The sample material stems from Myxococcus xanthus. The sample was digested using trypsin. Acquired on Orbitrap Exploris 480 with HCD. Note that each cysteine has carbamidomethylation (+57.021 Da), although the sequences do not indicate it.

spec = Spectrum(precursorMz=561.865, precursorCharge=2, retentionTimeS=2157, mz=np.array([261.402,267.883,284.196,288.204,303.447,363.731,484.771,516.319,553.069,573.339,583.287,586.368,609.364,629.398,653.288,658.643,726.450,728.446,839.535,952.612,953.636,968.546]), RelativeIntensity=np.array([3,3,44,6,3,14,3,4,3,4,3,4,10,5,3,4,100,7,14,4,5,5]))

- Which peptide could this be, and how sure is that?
  GLLLPIEVIR
Probability correct: 99%

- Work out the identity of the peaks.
  b3: 284.196
y2: 288.204
y6^2+: 363.731
y4: 516.319
y5: 629.398
y6: 726.450
y7: 839.535
y8: 952.612

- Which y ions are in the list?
  y2, y4, y5, y6, y7 and y8.

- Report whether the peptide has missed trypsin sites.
  There are none.